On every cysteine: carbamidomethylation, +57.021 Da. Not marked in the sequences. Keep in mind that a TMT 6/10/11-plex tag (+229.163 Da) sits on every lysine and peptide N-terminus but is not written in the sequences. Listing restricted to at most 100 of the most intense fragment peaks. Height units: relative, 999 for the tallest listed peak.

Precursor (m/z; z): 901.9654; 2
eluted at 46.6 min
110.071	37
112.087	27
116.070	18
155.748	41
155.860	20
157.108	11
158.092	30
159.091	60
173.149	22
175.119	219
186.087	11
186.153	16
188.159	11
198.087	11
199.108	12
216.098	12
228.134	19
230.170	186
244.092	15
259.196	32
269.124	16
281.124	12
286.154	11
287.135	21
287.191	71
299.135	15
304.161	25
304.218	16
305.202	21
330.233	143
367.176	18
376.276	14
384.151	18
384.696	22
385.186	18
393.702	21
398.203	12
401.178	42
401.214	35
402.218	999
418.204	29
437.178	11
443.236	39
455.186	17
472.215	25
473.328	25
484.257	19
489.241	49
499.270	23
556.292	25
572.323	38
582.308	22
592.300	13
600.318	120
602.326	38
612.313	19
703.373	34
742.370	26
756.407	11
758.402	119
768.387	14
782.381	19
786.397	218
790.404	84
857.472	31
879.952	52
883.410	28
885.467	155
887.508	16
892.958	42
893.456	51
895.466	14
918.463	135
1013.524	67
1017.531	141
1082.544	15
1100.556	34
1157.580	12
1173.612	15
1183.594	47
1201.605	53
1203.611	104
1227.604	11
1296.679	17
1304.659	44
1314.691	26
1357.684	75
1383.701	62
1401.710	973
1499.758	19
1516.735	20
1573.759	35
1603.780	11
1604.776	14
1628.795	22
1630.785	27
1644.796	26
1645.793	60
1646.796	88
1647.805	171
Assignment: GDPTWVQSTIANER, probability 99%
Modifications: only the fixed ones; Calculated monoisotopic mass: 1801.9162 Da; Share of listed intensity explained: 78%; Bond coverage: 13 of 13; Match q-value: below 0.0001; From protein: Sulfotransferase 2A8 (Sult2a8, Q8BGL3); Stretches of unproven order: none
Fragment ions:
m/z 112.087: Imm-R-NH3
m/z 157.108: y1-H2O
m/z 158.092: y1-NH3
m/z 159.091: Imm-W
m/z 175.119: y1
m/z 186.087: int(AN)
m/z 198.087: int(QS-H2O)
m/z 199.108: int(PT)
m/z 216.098: int(QS)
m/z 228.134: int(VQ)
m/z 230.170: tag ion
m/z 244.092: int(NE)
m/z 259.196: a1
m/z 286.154: y2-H2O
m/z 287.135: y2-NH3
m/z 287.191: b1
m/z 304.161: y2
m/z 367.176: int(PTW-H2O)
m/z 385.186: int(PTW)
m/z 401.178: y3-NH3
m/z 402.218: b2
m/z 418.204: y3
m/z 472.215: y4-NH3
m/z 484.257: int(PTWV)
m/z 489.241: y4
m/z 499.270: b3
m/z 572.323: a4
m/z 582.308: b4-H2O
m/z 600.318: b4
m/z 602.326: y5
m/z 612.313: int(PTWVQ)
m/z 703.373: y6
m/z 758.402: a5
m/z 768.387: b5-H2O
m/z 786.397: b5
m/z 790.404: y7
m/z 857.472: a6
m/z 885.467: b6
m/z 892.958: parent-H2O^2
m/z 893.456: parent-NH3^2
m/z 918.463: y8
m/z 1013.524: b7
m/z 1017.531: y9
m/z 1082.544: b8-H2O
m/z 1100.556: b8
m/z 1173.612: a9
m/z 1183.594: b9-H2O
m/z 1201.605: b9
m/z 1203.611: y10
m/z 1296.679: b10-H2O
m/z 1304.659: y11
m/z 1314.691: b10
m/z 1383.701: y12-H2O
m/z 1401.710: y12
m/z 1499.758: b12
m/z 1516.735: y13

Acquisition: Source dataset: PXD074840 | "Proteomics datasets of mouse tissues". The sample material stems from Mus musculus. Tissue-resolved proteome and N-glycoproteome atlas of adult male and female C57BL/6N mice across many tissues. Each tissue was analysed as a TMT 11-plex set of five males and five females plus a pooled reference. Sample conditions: strain: C57BL/6N; sex: male and female mixed in TMT set. enzyme=trypsin. Setup: Orbitrap Exploris 240, HCD.